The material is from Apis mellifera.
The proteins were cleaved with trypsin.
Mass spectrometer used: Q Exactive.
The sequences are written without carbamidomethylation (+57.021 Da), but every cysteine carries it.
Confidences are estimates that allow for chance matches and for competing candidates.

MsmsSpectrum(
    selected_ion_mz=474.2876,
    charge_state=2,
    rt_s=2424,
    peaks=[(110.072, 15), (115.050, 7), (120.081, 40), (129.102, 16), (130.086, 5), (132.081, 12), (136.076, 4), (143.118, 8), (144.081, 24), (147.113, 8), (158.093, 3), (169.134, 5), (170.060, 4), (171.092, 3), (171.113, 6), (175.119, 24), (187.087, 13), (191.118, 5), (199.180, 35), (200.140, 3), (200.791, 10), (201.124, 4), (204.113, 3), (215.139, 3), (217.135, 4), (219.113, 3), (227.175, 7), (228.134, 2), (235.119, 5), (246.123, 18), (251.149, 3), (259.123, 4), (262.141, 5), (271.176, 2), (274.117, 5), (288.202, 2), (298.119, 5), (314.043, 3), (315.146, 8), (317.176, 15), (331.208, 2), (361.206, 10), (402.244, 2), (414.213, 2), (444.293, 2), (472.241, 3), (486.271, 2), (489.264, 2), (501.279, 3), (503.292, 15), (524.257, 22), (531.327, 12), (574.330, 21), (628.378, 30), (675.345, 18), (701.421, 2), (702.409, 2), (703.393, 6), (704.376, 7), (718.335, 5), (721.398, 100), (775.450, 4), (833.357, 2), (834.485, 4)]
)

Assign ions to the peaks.
721.398 [y6+], 120.081 [immonium F], 199.180 [a2+], 175.119 [y1+], 574.330 [y5+], 503.292 [y4+], 361.206 [y6++], 704.376 [y6-NH3+], 227.175 [b2+], 703.393 [y6-H2O+], 191.118 [FA-CO internal], 834.485 [y7+], 158.093 [y1-NH3+], 219.113 [FA internal], 200.140 [NL-CO internal], 271.176 [y2-NH3+], 228.134 [NL internal], 402.244 [y3+], 288.202 [y2+], 486.271 [y4-NH3+]

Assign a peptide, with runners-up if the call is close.
LIFATNLR [0.99]

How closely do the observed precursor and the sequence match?
With a calculated m/z of 474.2873, the error comes to +0.7 ppm.

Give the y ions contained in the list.
y1, y2, y3, y4, y5, y6 and y7.

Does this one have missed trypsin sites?
Missed cleavages: none.

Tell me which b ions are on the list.
b2.